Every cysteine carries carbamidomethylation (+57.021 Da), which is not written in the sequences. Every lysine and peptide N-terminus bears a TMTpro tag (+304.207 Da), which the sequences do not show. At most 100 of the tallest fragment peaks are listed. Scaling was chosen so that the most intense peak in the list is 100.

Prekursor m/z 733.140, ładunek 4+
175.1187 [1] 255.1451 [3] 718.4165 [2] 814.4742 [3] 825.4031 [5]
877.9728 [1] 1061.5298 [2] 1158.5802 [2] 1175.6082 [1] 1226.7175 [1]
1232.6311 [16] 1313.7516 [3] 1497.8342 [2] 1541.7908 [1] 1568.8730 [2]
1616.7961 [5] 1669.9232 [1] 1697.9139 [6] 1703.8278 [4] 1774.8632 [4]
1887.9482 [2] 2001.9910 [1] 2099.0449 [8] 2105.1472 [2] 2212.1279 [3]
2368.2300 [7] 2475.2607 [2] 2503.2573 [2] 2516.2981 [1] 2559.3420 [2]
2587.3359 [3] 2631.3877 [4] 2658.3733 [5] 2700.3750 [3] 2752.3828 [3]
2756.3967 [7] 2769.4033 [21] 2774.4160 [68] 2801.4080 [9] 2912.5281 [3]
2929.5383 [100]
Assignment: AADRLPNLASPSAEGPPRPCPGAAPR
How sure: secure
Modifications: only the fixed ones
Molecular formula: C119[13C]7H206N38[15N]2O38S
Intensity explained: 62%
Backbone bonds with an ion: 17 of 25
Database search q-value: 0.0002
Protein: Target of myb1 homolog (Chicken) (Tom1, Q5XI21)
Taxon: Rattus norvegicus
Fragment annotation:
ion	m/z
y1	175.1187
y2-NH3	255.1451
b4	718.4165
b5-NH3	814.4742
y8	825.4031
b15^2+	877.9728
y10-NH3	1061.5298
y11-NH3	1158.5802
y11	1175.6082
b9	1226.7175
y12	1232.6311
b10	1313.7516
b12	1497.8342
b13	1568.8730
y16	1616.7961
a14	1669.9232
b14	1697.9139
y17	1703.8278
y18	1774.8632
y19	1887.9482
y20	2001.9910
y21	2099.0449
b18	2105.1472
y22	2212.1279
y23	2368.2300
b22	2516.2981
a23	2559.3420
b23	2587.3359
b24	2658.3733
parent	2929.5383

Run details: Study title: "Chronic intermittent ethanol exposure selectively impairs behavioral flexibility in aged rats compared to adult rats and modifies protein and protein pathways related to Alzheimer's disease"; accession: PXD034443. The sample is from Rattus norvegicus. Recorded for this sample: material: hippocampus; time: young adult (8 weeks old at start); tmt mix: ethanol gavage and water gavage rats; fraction: 1. The protein sample was treated with trypsin for digestion. The instrument was Q Exactive HF.